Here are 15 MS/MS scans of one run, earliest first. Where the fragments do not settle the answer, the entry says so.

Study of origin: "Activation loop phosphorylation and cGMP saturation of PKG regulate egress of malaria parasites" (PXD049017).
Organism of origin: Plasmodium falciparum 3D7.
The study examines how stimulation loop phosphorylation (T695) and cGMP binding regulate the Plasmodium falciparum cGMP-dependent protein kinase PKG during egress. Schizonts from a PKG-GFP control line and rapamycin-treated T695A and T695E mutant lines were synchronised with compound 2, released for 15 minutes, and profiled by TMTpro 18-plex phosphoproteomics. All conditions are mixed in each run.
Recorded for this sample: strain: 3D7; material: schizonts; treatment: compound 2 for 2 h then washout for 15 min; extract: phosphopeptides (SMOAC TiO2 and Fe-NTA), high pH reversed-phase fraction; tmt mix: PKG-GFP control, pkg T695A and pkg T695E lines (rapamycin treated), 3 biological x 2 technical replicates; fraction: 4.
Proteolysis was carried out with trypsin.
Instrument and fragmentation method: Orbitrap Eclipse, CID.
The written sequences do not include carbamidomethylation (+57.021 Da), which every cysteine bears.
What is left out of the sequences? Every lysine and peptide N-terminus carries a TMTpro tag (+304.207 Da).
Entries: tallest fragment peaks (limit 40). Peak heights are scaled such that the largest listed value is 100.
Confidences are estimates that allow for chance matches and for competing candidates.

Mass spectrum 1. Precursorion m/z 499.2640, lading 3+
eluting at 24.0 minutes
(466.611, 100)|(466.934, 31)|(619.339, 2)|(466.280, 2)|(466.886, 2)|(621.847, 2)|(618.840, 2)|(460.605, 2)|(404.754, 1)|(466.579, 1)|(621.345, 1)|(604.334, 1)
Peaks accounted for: 404.754 [y_4++]; 466.611 [prec-H3PO4+++]
Peptide candidates:
1) ES[Phospho]SNSRK, probability 30%
2) ESS[Phospho]NSRK, probability 25%
Same sequence; the site is what is uncertain.
Precursor neutral mass: 1494.770 Da

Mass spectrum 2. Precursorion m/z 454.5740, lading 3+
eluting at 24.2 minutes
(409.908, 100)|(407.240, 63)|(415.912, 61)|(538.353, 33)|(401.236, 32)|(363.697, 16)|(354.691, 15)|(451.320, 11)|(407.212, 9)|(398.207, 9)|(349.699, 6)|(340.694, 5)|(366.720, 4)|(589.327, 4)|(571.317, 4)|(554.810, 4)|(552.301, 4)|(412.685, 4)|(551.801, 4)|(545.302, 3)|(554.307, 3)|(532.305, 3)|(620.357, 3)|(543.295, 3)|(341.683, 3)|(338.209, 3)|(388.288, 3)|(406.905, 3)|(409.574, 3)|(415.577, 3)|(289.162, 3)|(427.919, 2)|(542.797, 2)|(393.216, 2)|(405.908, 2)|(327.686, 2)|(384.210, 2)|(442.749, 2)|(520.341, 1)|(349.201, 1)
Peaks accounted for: 451.320 [y_1 +K]; 538.353 [y_2 +S]; 338.209 [y_3++ +H]; 366.720 [y_4++ +G]; 412.685 [b_5++]; 520.341 [y_2-H2O]; 532.305 [b_3-H3PO4]; 589.327 [b_4-H3PO4]; 363.697 [b_5-H3PO4++]; 407.212 [b_6-H3PO4++]
Peptide candidates:
1) GTS[Phospho]GHSK, probability 75%
2) GT[Phospho]SGHSK, probability 20%
Same sequence; the site is what is uncertain.
Precursor neutral mass: 1360.700 Da

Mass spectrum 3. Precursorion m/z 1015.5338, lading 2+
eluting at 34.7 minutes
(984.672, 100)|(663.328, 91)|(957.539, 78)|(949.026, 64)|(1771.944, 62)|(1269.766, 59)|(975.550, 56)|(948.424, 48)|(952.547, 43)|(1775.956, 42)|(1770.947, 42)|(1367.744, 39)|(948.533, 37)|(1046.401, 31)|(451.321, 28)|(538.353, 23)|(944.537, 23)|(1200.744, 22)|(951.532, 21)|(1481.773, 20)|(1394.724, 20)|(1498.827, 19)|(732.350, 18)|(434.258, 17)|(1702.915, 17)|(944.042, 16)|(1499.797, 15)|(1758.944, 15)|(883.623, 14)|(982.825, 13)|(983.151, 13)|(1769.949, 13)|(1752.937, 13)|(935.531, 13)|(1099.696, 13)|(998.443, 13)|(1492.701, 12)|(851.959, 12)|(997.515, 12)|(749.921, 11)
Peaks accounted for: 451.321 [y_1 +K]; 883.623 [y_2 +K]; 984.672 [y_3 +T]; 1099.696 [y_4 +D]; 1200.744 [y_5 +T]; 1367.744 [y_6 +S[Phospho]]; 434.258 [b_1 +E]; 663.328 [b_3 +ND]; 1046.401 [b_6 +S[Phospho]TD]; 1269.766 [y_6-H3PO4]; 1498.827 [y_8-H3PO4]; 749.921 [y_8-H3PO4++]; 732.350 [b_4-H3PO4]; 948.424 [b_6-H3PO4]; 1481.773 [b_8-H3PO4]
Peptide candidates:
1) ENDS[Phospho]TDTKK, probability 80%
2) ENDST[Phospho]DTKK, probability 15%
Same sequence; the site is what is uncertain.
Precursor neutral mass: 2029.053 Da

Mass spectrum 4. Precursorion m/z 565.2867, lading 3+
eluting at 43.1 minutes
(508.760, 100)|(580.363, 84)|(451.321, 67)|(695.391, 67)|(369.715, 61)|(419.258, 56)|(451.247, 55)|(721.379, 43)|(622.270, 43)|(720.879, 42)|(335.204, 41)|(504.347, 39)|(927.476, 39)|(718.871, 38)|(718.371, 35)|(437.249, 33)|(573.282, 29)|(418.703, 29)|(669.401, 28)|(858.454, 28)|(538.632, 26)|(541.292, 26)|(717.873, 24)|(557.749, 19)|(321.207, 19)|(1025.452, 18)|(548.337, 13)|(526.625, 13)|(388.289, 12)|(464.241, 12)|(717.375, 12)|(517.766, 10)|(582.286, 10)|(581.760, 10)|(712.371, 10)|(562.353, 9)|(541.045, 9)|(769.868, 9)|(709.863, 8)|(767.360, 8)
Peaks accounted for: 451.321 [y_1 +K]; 580.363 [y_2 +E]; 695.391 [y_3 +D]; 858.454 [y_4 +Y]; 1025.452 [y_5 +S[Phospho]]; 581.760 [y_6++ +H]; 419.258 [b_1 +N]; 669.401 [b_3 +IH]; 335.204 [b_3++]; 418.703 [b_4++ +S[Phospho]]; 557.749 [b_6++ +YD]; 622.270 [b_7++ +E]; 562.353 [y_2-H2O]; 927.476 [y_5-H3PO4]; 464.241 [y_5-H3PO4++]; 369.715 [b_4-H3PO4++]; 451.247 [b_5-H3PO4++]; 508.760 [b_6-H3PO4++]; 573.282 [b_7-H3PO4++]; 504.347 [a_2]
Peptide candidates:
1) NIHS[Phospho]YDEK, probability 99%
Modified residues: phosphorylation on S4
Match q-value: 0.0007
Precursor neutral mass: 1692.838 Da
Residues the ladder does not order: none

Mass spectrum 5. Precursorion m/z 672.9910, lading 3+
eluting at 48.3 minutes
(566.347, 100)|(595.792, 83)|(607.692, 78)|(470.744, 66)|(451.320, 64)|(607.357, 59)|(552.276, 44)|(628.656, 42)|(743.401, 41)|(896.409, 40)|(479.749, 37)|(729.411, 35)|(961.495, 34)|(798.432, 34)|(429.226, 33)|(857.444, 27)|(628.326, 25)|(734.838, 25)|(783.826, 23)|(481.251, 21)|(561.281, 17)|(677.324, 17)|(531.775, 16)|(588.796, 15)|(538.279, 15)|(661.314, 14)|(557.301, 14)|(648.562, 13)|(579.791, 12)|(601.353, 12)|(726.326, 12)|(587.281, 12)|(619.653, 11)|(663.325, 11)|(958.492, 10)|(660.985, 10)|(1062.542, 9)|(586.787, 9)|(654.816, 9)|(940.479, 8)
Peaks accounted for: 451.320 [y_1 +K]; 566.347 [y_2 +D]; 729.411 [y_3 +Y]; 896.409 [y_4 +S[Phospho]]; 557.301 [b_2 +HD]; 743.401 [b_4 +SV]; 857.444 [b_5 +N]; 429.226 [b_5++]; 958.492 [b_6 +T]; 479.749 [b_6++]; 561.281 [b_7++ +Y]; 783.826 [b_10++ +S[Phospho]YD]; 798.432 [y_4-H3PO4]; 961.495 [y_5-H3PO4]; 481.251 [y_5-H3PO4++]; 1062.542 [y_6-H3PO4]; 531.775 [y_6-H3PO4++]; 588.796 [y_7-H3PO4++]; 940.479 [b_6-H2O]; 470.744 [b_6-H2O++]; 552.276 [b_7-H2O++]; 595.792 [b_8-H3PO4++]; 677.324 [b_9-H3PO4++]; 734.838 [b_10-H3PO4++]
Peptide candidates:
1) HDSVNTYS[Phospho]YDK, probability 99%
Modified residues: phosphorylation on S8
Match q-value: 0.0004
Precursor neutral mass: 2015.951 Da
Residues the ladder does not order: H1-D2, S3-V4

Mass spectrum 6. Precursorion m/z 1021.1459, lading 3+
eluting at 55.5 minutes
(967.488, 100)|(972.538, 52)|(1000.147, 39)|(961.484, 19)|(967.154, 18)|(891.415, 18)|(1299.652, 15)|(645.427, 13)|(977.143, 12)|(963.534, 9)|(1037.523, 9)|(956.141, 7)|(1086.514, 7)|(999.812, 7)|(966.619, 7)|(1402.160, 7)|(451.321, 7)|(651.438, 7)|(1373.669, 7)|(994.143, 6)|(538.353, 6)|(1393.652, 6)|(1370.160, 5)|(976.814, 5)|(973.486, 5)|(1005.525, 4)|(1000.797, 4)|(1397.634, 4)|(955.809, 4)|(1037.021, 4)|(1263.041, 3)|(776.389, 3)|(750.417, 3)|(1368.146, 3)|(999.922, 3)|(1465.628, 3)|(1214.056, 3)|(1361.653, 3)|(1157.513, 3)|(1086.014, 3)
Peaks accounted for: 451.321 [y_1 +K]; 538.353 [y_2 +S]; 651.438 [y_3 +I]; 966.619 [y_6 +TTI]; 1086.014 [y_15++]; 776.389 [b_4]; 891.415 [b_5 +D]; 1037.021 [y_15-H3PO4++]; 1465.628 [b_10-H3PO4]; 999.812 [prec-CH4SO+++]; 1037.523 [y_15-H3PO4++ 13C]
Peptide candidates:
1) NNNEDNNYNS[Phospho]M[Oxidation]NRDTTIISK, probability 80%
Precursor neutral mass: 3060.416 Da

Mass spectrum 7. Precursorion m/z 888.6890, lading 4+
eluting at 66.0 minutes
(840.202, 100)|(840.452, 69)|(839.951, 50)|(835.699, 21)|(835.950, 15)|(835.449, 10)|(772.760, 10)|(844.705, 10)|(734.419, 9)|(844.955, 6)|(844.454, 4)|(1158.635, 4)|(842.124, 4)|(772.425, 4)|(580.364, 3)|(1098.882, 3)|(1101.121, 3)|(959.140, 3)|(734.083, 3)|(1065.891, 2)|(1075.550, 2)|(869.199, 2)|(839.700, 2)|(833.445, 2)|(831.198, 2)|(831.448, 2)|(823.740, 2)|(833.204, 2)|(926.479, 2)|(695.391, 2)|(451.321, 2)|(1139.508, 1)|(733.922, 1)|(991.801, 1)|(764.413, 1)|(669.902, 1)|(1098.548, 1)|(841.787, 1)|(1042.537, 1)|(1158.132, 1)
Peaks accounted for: 451.321 [y_1 +K]; 580.364 [y_2 +E]; 695.391 [y_3 +D]; 733.922 [b_7++]; 734.083 [b_11+++]; 1158.132 [b_12++ +D]; 772.425 [b_12+++]; 841.787 [b_14+++ +AH]; 764.413 [y_4-H3PO4]; 1139.508 [y_7-H3PO4]; 772.760 [b_12+++ 13C]; 842.124 [b_14+++ 13C]
Peptide candidates:
1) TQELKEEGKEDDAHS[Phospho]S[Phospho]DEK, probability 90%
Modified residues: phosphorylation on S15 and phosphorylation on S16
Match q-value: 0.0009
Precursor neutral mass: 3550.727 Da
Residues the ladder does not order: T1-E7, G8-D11, A13-H14

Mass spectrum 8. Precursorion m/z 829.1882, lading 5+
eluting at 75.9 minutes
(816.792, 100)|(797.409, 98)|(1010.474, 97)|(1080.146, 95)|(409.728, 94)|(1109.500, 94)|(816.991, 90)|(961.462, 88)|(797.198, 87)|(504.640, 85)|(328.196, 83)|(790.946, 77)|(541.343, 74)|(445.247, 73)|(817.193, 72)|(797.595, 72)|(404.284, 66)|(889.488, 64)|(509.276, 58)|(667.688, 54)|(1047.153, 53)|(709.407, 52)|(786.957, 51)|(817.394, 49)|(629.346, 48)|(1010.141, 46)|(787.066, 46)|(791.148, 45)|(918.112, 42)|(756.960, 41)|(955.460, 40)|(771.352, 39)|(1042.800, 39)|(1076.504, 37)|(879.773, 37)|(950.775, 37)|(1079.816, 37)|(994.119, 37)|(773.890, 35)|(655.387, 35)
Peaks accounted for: 709.407 [y_3 +EEK]; 504.640 [y_7+++]; 404.284 [b_1 +V]; 541.343 [b_2 +H]; 655.387 [b_3 +N]; 328.196 [b_3++]; 409.728 [b_4++ +Y]; 889.488 [b_5 +A]; 445.247 [b_5++]; 509.276 [b_6++ +Q]
Peptide candidates:
1) VHNYAQM[Oxidation]EDNY[Phospho]FETDEEDKRVDEEK, probability 65%
2) VHNYAQM[Oxidation]EDNYFET[Phospho]DEEDKRVDEEK, probability 25%
Same sequence; the site is what is uncertain.
Precursor neutral mass: 4140.905 Da

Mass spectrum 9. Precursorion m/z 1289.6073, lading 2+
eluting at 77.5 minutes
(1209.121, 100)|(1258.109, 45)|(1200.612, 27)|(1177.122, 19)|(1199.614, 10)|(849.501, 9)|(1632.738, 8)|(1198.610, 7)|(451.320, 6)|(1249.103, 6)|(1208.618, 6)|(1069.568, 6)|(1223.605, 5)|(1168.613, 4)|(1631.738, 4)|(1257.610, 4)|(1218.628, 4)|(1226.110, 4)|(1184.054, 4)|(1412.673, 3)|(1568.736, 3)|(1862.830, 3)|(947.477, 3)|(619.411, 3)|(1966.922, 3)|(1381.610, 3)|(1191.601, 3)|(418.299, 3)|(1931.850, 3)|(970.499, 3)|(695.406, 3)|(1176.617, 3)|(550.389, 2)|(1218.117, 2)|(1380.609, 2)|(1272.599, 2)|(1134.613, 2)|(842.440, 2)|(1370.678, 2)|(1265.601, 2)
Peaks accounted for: 451.320 [y_1 +K]; 550.389 [y_2 +V]; 947.477 [y_5 +TES[Phospho]]; 1380.609 [y_9]; 418.299 [b_1 +I]; 695.406 [b_3 +NY]; 842.440 [b_4 +M[Oxidation]]; 970.499 [b_5 +Q]; 1069.568 [b_6 +V]; 1198.610 [b_7 +E]; 1631.738 [b_11]; 619.411 [y_3-H3PO4]; 849.501 [y_5-H3PO4]; 1134.613 [b_7-CH4SO]; 1257.610 [prec-CH4SO++]; 1199.614 [b_7 13C]; 1381.610 [y_9 13C]
Peptide candidates:
1) INYM[Oxidation]QVEGNM[Oxidation]DTES[Phospho]VK, probability 90%
2) INYM[Oxidation]QVEGNM[Oxidation]DT[Phospho]ESVK, probability 10%
Same sequence; the site is what is uncertain.
Modified residues: oxidation on M4, oxidation on M10 and phosphorylation on S14
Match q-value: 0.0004
Precursor neutral mass: 2577.200 Da
Residues the ladder does not order: N2-Y3, G8-D11, T12-S14

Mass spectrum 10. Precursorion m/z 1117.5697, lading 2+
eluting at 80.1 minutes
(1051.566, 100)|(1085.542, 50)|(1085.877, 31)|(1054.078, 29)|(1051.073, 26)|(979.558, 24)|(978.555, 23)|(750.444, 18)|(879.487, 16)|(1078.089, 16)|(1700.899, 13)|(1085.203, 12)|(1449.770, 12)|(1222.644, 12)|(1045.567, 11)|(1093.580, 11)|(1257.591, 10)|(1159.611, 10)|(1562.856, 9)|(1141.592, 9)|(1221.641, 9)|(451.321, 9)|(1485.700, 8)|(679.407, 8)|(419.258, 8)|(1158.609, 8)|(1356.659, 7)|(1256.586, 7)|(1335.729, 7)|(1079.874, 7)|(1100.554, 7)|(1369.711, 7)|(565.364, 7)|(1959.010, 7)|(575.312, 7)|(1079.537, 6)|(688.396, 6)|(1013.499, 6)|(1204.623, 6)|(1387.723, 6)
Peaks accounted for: 451.321 [y_1 +K]; 565.364 [y_2 +N]; 679.407 [y_3 +N]; 750.444 [y_4 +A]; 879.487 [y_5 +E]; 978.555 [y_6 +V]; 1093.580 [y_7 +D]; 1221.641 [y_8 +Q]; 419.258 [b_1 +N]; 1013.499 [b_6]; 1256.586 [b_8 +QD]; 1204.623 [y_8-NH3]; 575.312 [b_3-H3PO4]; 688.396 [b_4-H3PO4]; 1158.609 [b_8-H3PO4]; 979.558 [y_6 13C]; 1159.611 [b_8-H3PO4 13C]; 1222.644 [y_8 13C]; 1257.591 [b_8 13C]
Peptide candidates:
1) NSS[Phospho]LNIQDVEANNK, probability 65%
2) NS[Phospho]SLNIQDVEANNK, probability 35%
Same sequence; the site is what is uncertain.
Precursor neutral mass: 2233.125 Da

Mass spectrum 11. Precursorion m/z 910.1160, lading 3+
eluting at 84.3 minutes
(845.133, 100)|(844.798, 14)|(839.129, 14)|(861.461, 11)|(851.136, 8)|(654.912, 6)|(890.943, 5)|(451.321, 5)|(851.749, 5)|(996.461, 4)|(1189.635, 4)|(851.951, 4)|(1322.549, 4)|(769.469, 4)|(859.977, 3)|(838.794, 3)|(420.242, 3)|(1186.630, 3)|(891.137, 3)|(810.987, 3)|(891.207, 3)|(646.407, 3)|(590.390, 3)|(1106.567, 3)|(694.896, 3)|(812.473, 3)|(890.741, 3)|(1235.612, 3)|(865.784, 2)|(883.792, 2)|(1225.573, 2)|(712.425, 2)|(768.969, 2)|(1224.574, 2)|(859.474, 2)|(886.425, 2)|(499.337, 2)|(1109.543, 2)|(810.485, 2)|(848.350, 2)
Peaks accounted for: 451.321 [y_1 +K]; 499.337 [y_3++ +NK]; 420.242 [b_1 +D]; 1322.549 [b_8]; 590.390 [y_5-H3PO4++]; 654.912 [y_6-H3PO4++]; 694.896 [y_6-H2O++]; 712.425 [y_7-H3PO4++]; 768.969 [y_8-H3PO4++]; 859.474 [y_9-H3PO4++]; 996.461 [b_6-H3PO4]; 1109.543 [b_7-H3PO4]; 1224.574 [b_8-H3PO4]; 769.469 [y_8-H3PO4++ 13C]; 859.977 [y_9-H3PO4++ 13C]; 1225.573 [b_8-H3PO4 13C]
Peptide candidates:
1) DNTYDT[Phospho]LDELS[Phospho]NKK, probability 95%
Modified residues: phosphorylation on T6 and phosphorylation on S11
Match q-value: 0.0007
Precursor neutral mass: 2727.326 Da
Residues the ladder does not order: N2-D8, E9-S11, N12-K13

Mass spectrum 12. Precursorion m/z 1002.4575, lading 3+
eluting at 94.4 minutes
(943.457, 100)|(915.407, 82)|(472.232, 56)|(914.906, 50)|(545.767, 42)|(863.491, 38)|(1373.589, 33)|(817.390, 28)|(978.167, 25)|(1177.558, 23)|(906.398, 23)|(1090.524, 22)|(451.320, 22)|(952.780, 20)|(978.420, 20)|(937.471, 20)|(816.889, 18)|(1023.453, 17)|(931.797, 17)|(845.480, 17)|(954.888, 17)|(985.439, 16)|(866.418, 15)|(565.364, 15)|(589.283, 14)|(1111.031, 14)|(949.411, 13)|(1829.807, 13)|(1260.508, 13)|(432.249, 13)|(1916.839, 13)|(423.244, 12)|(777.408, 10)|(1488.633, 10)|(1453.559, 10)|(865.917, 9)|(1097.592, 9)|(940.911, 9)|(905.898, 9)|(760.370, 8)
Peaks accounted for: 451.320 [y_1 +K]; 565.364 [y_2 +N]; 943.457 [y_5 +PNS[Phospho]]; 472.232 [y_5++]; 1090.524 [y_6 +F]; 545.767 [y_6++]; 1177.558 [y_7 +S]; 589.283 [y_7++]; 816.889 [y_11++]; 1260.508 [b_8]; 1373.589 [b_9 +I]; 845.480 [y_5-H3PO4]; 423.244 [y_5-H3PO4++]; 817.390 [y_11++ 13C]
Peptide candidates:
1) NTSNDS[Phospho]EQINNNLSFPNS[Phospho]NK, probability 40%
2) NTS[Phospho]NDSEQINNNLSFPNS[Phospho]NK, probability 30%
3) NT[Phospho]SNDSEQINNNLSFPNS[Phospho]NK, probability 20%
Same sequence; the site is what is uncertain.
Precursor neutral mass: 3004.351 Da

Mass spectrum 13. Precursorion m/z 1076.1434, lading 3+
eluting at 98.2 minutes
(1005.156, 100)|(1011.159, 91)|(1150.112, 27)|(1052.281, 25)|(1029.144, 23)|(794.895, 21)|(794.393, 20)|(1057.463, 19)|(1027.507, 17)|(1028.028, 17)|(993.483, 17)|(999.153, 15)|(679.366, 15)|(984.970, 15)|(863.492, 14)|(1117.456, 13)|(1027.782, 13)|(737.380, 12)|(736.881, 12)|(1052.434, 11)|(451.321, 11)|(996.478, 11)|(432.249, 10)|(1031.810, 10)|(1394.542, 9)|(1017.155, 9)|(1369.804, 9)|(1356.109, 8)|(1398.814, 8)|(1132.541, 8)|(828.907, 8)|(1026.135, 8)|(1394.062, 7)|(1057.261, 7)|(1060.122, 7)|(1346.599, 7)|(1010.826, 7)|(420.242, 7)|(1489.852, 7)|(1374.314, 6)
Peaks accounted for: 420.242 [b_1 +D]; 679.366 [b_6++]; 736.881 [b_7++ +D]; 794.393 [b_8++ +D]; 828.907 [b_9-H3PO4++]; 993.483 [b_12-H3PO4++]; 737.380 [b_7++ 13C]; 794.895 [b_8++ 13C]
Peptide candidates:
1) DNFKEDDDS[Phospho]TLDTS[Phospho]NNVMLER, probability 50%
2) DNFKEDDDS[Phospho]TLDT[Phospho]SNNVMLER, probability 25%
Same sequence; the site is what is uncertain.
Precursor neutral mass: 3225.408 Da

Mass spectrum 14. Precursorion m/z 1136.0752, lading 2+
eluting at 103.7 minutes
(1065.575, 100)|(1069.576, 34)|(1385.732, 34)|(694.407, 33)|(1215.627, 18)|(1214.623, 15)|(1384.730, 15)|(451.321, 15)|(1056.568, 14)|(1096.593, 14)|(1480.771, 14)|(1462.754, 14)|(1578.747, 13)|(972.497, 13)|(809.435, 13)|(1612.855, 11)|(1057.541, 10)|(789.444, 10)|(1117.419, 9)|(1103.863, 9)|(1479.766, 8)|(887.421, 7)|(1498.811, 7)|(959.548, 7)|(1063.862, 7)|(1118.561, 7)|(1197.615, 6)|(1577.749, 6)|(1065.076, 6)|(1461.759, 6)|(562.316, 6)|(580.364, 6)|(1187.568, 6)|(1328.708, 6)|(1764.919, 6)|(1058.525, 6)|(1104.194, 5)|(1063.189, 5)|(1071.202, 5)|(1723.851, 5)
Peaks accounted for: 451.321 [y_1 +K]; 580.364 [y_2 +E]; 694.407 [y_3 +N]; 809.435 [y_4 +D]; 972.497 [y_5 +Y]; 1214.623 [y_7 +EL]; 1384.730 [y_9 +GI]; 887.421 [b_5]; 1577.749 [b_11]; 562.316 [b_3-H3PO4]; 789.444 [b_5-H3PO4]; 959.548 [b_7-H3PO4]; 1479.766 [b_11-H3PO4]; 1215.627 [y_7 13C]; 1480.771 [b_11-H3PO4 13C]
Peptide candidates:
1) STS[Phospho]NIGIELYDNEK, probability 55%
2) S[Phospho]TSNIGIELYDNEK, probability 25%
3) ST[Phospho]SNIGIELYDNEK, probability 15%
Same sequence; the site is what is uncertain.
Precursor neutral mass: 2270.136 Da

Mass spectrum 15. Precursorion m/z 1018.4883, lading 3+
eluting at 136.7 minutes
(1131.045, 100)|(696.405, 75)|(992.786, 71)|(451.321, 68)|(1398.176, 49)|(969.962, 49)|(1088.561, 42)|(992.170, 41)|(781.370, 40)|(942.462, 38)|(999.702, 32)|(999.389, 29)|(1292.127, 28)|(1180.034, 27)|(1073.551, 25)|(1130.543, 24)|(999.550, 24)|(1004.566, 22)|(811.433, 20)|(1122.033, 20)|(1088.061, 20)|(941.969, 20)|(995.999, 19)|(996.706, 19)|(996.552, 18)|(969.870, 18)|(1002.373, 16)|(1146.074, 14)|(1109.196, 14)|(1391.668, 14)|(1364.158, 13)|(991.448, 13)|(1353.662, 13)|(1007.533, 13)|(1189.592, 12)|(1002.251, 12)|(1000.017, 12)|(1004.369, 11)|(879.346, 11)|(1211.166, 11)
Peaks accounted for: 451.321 [y_1 +K]; 696.405 [y_3 +NM]; 811.433 [y_4 +D]; 1088.061 [y_15++]; 879.346 [b_4]; 781.370 [b_4-H3PO4]; 1007.533 [b_6-H3PO4]; 941.969 [b_13-H3PO4++]; 1130.543 [b_16-H3PO4++]; 942.462 [b_13-H3PO4++ 13C]; 1088.561 [y_15++ 13C]
Peptide candidates:
1) S[Phospho]YEDILTCTIERDYVDNMK, probability 90%
Modified residues: phosphorylation on S1
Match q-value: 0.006
Precursor neutral mass: 3052.443 Da
Residues the ladder does not order: S1-D4, I5-V15, N17-M18